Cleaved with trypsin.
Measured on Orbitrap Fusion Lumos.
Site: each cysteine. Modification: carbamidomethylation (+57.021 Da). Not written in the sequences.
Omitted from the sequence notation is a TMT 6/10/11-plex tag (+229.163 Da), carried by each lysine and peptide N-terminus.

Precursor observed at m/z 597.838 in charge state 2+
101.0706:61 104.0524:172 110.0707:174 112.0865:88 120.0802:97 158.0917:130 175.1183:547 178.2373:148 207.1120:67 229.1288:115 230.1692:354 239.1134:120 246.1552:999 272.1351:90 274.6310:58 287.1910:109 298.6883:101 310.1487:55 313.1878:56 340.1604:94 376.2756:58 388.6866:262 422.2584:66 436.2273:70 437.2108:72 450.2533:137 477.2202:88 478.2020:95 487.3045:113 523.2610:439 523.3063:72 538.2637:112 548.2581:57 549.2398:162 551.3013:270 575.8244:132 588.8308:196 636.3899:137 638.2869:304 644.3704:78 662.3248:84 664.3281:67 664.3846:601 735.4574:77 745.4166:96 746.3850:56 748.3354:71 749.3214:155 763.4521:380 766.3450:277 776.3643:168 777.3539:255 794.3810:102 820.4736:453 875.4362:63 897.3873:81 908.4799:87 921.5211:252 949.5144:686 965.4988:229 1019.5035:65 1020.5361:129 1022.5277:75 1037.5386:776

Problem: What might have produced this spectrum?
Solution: GYTLVGEAR
Probability: 99%

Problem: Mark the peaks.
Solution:
imm. R-17	112.0865
y(1)-17	158.0917
y(1)	175.1183
y(2)-17	229.1288
whole tag	230.1692
y(2)	246.1552
b(1)	287.1910
a(2)	422.2584
b(2)	450.2533
a(3)	523.3063
b(3)	551.3013
precursor-18^2+	588.8308
a(4)	636.3899
y(6)	644.3704
b(4)	664.3846
a(5)	735.4574
y(7)	745.4166
b(5)	763.4521
b(6)	820.4736
y(8)	908.4799
a(7)	921.5211
b(7)	949.5144

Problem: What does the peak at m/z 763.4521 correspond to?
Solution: The peak at m/z 763.4521 is the ion b(5), which here means the first 5 residues (GYTLV), charge 1+.